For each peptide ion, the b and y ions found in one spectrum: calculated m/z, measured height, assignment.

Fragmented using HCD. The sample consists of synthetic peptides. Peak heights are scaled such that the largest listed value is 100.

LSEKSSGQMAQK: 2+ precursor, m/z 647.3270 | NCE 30
147.113	18	y1
201.123	10	b2
275.171	16	y2
330.166	6	b3
345.177	9	b7(2+)
346.208	18	y3
409.206	2	b8(2+)
458.261	9	b4
474.726	5	b9(2+)
477.249	12	y4
482.748	36	y9(2+)
510.245	4	b10(2+)
545.293	12	b5
547.269	30	y10(2+)
590.785	61	y11(2+)
632.325	7	b6
662.329	15	y6
749.361	36	y7
817.405	16	b8
836.393	100	y8
948.445	10	b9
964.488	23	y9
1019.483	14	b10
1093.531	11	y10
1147.541	10	b11
1180.563	4	y11

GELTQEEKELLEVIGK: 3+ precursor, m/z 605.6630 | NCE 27
147.113	7	y1
187.071	43	b2
204.134	17	y2
300.155	10	b3
317.218	12	y3
329.710	3	y6(2+)
386.252	1	y7(2+)
401.203	3	b4
416.287	8	y4
458.225	1	b8(2+)
514.821	3	y9(2+)
522.746	5	b9(2+)
545.329	22	y5
579.288	4	b10(2+)
643.864	9	y11(2+)
658.413	27	y6
707.893	24	y12(2+)
758.417	94	y13(2+)
771.497	6	y7
814.959	100	y14(2+)
900.540	5	y8
915.442	2	b8
1028.635	2	y9
1044.484	10	b9
1157.568	5	b10
1286.720	2	y11

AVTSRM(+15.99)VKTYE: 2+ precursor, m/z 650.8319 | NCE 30
171.113	36	b2
311.124	86	y2
412.171	28	y3
445.250	18	b8(2+)
495.774	100	b9(2+)
540.266	23	y4
565.779	43	y9(2+)
577.305	60	b10(2+)
662.329	12	b6
761.397	47	b7
889.492	85	b8
990.540	31	b9
1029.503	11	y8
1130.551	13	y9

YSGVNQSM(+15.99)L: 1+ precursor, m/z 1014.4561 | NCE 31
279.137	73	y2
308.124	45	b3
366.169	100	y3
407.193	46	b4
494.228	43	y4
521.235	46	b5
608.271	55	y5
649.294	61	b6

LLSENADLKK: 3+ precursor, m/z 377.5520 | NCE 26
147.113	17	y1
194.650	6	y3(2+)
227.175	20	b2
275.208	17	y2
287.682	3	y5(2+)
314.207	2	b3
344.703	9	y6(2+)
388.292	24	y3
409.224	8	y7(2+)
443.250	2	b4
452.740	100	y8(2+)
503.319	24	y4
509.282	33	y9(2+)
557.293	2	b5
574.356	26	y5
688.399	94	y6
743.357	1	b7
817.441	25	y7
904.473	34	y8

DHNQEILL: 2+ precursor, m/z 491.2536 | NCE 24
132.102	25	y1
245.186	32	y2
253.093	1	b2
312.622	7	b5(2+)
367.136	1	b3
369.164	14	b6(2+)
425.706	6	b7(2+)
495.195	4	b4
624.237	40	b5
737.321	100	b6
850.405	36	b7

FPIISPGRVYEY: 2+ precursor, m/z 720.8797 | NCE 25
182.081	7	y1
245.128	52	b2
311.124	4	y2
358.213	63	b3
442.219	3	y7(2+)
471.297	43	b4
474.187	3	y3
484.290	1	b9(2+)
485.735	3	y8(2+)
542.277	2	y9(2+)
558.329	25	b5
565.821	6	b10(2+)
598.819	4	y10(2+)
630.343	31	b11(2+)
647.346	76	y11(2+)
786.378	3	y6
868.504	1	b8
883.431	66	y7
967.572	3	b9
970.463	100	y8
1083.547	64	y9
1130.636	5	b10
1196.631	31	y10
1259.678	3	b11
1293.684	4	y11

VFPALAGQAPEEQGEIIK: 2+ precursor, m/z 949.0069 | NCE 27
147.113	3	y1
247.144	6	b2
260.197	3	y2
344.197	3	b3
373.281	3	y3
415.234	7	b4
528.318	8	b5
559.345	4	y5
599.355	11	b6
656.377	2	b7
685.352	2	y13(2+)
687.404	4	y6
741.894	3	y14(2+)
784.435	4	b8
816.446	3	y7
825.938	100	y16(2+)
855.472	10	b9
899.473	8	y17(2+)
1042.542	56	y9
1113.579	29	y10
1241.637	6	y11
1298.659	48	y12
1369.696	30	y13
1482.780	8	y14
1553.817	4	y15
1650.870	6	y16

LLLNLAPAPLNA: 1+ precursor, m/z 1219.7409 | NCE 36
204.098	38	y2
227.175	33	b2
317.182	11	y3
340.259	9	b3
414.235	100	y4
454.302	18	b4
485.272	13	y5
567.386	8	b5
582.325	16	y6
638.424	2	b6
653.362	3	y7

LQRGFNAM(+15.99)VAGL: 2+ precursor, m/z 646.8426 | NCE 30
132.102	19	y1
189.123	36	y2
242.150	13	b2
260.160	18	y3
359.229	8	y4
394.214	33	b7(2+)
398.251	4	b3
467.732	100	b8(2+)
506.264	4	y5
517.266	29	b9(2+)
552.785	5	b10(2+)
581.295	5	b11(2+)
602.341	9	b5
716.384	12	b6
787.421	28	b7
934.456	53	b8
1033.525	23	b9
1051.535	5	y10
1104.562	5	b10
1161.583	7	b11